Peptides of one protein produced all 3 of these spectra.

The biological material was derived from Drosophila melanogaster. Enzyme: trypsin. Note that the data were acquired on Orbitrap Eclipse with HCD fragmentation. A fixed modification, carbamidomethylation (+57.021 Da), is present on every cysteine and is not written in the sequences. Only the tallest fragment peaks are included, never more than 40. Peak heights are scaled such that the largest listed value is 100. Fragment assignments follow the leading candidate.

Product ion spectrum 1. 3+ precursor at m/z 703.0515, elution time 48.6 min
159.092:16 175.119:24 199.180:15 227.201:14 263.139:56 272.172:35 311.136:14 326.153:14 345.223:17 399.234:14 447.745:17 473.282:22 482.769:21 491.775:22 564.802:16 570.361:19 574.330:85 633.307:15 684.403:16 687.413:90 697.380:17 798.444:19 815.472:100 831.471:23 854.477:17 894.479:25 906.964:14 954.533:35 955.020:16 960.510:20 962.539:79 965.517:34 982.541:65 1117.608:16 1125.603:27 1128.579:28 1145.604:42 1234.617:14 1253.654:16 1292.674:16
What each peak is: 175.119 = y1 +R, 345.223 = y3 +AV, 473.282 = y4 +Q, 574.330 = y5 +T, 687.413 = y6 +L, 815.472 = y7 +Q, 962.539 = y8 +F, 1125.603 = y9 +Y, 1253.654 = y11 +GA, 954.533 = y17(2+), 854.477 = b8, 982.541 = b10 +GA, 491.775 = b10(2+), 1145.604 = b11 +Y, 1292.674 = b12 +F, 798.444 = y7-NH3, 399.234 = y7-H2O(2+), 894.479 = b9-NH3, 447.745 = b9-NH3(2+), 965.517 = b10-NH3, 482.769 = b10-H2O(2+), 1128.579 = b11-NH3, 1117.608 = a11, 697.380 = precursor-NH3(3+), 311.136 = int(YF)
ID: QAGLRQSLGAYFQLTQAVR
Match probability: 99%
Runners-up: none
Likely interfering peptide: VASWEFNPLNVK/2 at m/z 702.37, with 570.361 = y5, 684.403 = y6, 831.471 = y7, 960.510 = y8

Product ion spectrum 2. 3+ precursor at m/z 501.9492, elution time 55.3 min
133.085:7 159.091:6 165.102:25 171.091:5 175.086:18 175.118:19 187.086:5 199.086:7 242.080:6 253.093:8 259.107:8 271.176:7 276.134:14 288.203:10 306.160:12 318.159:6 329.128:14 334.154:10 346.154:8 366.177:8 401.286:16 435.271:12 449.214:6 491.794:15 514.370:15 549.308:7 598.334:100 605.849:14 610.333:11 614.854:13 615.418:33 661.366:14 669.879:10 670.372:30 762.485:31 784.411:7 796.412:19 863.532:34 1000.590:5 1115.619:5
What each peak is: 175.118 = y1 +R, 288.203 = y2 +I, 401.286 = y3 +I, 514.370 = y4 +L, 615.418 = y5 +T, 762.485 = y6 +F, 863.532 = y7 +T, 1000.590 = y8 +H, 1115.619 = y9 +D, 614.854 = y10(2+) +L, 276.134 = b2 +FQ, 271.176 = y2-NH3, 491.794 = y8-H2O(2+), 549.308 = y9-H2O(2+), 605.849 = y10-H2O(2+), 669.879 = y11-H2O(2+), 670.372 = y11-NH3(2+), 259.107 = b2-NH3, 253.093 = int(DH), 366.177 = int(LDH)
ID: FQLDHTFTLIIR
Match probability: 99%
Runners-up: none

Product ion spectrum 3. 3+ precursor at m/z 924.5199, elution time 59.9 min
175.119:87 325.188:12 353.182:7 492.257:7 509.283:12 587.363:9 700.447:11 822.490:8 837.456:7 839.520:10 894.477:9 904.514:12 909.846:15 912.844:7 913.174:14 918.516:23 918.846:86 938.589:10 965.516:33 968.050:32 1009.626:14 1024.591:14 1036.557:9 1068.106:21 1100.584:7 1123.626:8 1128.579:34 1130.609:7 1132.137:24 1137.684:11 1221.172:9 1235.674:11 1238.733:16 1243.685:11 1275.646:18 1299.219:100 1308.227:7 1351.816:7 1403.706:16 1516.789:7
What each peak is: 175.119 = y1 +R, 587.363 = y5, 700.447 = y6 +L, 822.490 = y14(2+), 968.050 = y17(2+) +GAY, 1024.591 = y18(2+) +L, 1068.106 = y19(2+) +S, 1132.137 = y20(2+) +Q, 353.182 = b4, 509.283 = b5 +R, 837.456 = b8 +QSL, 894.477 = b9 +G, 965.516 = b10 +A, 1128.579 = b11 +Y, 1275.646 = b12 +F, 1403.706 = b13 +Q, 1516.789 = b14 +L, 1036.557 = b19(2+), 1299.219 = b24(2+), 839.520 = y7-NH3, 938.589 = y8-NH3, 1009.626 = y9-NH3, 1137.684 = y10-NH3, 1238.733 = y11-NH3, 1351.816 = y12-NH3, 1123.626 = y20-NH3(2+), 492.257 = b5-NH3, 325.188 = a4, 1100.584 = a11, 918.516 = precursor-H2O(3+), 918.846 = precursor-NH3(3+)
ID: (-17.03)-QAGLRQSLGAYFQLTQAVRLGNLKR
Match probability: 99%
Runners-up: none

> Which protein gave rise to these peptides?
Probable 26S proteasome non-ATPase regulatory subunit 3 (Rpn3, P25161).

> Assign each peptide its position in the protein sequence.
QAGLRQSLGAYFQLTQAVR (311-329), QAGLRQSLGAYFQLTQAVRLGNLKR (311-335), FQLDHTFTLIIR (347-358).

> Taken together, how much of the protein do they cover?
The sequence coverage is 37 of 494 residues, equal to 7%.